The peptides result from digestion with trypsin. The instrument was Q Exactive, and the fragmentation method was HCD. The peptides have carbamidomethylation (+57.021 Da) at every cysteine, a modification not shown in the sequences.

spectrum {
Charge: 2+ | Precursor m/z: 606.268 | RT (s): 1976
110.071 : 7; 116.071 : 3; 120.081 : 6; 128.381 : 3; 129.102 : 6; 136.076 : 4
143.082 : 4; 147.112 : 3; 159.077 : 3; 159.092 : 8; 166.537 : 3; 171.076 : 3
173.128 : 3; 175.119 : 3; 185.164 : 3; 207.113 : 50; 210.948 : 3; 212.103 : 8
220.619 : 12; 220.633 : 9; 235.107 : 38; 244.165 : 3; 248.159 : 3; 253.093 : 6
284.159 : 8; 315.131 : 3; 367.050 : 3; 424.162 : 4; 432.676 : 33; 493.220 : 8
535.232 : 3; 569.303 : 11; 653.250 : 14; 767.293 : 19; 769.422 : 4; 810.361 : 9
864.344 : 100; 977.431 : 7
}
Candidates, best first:
#1 SFIPNCGTCR (confident, 99%)
Mods: only the fixed ones
Formula: C49H78N16O16S2
Explained intensity: 70%
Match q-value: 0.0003
Neutral mass: 1210.521 Da
Residues the ladder does not order: S1-F2, G7-C9
Fragment annotation: 120.081 -> imm(F), 159.077 -> internal-GT, 175.119 -> y1, 207.113 -> a2, 212.103 -> internal-PN, 235.107 -> b2, 424.162 -> y7-NH3^2, 432.676 -> y7^2, 493.220 -> y4, 653.250 -> y5, 767.293 -> y6, 864.344 -> y7, 977.431 -> y8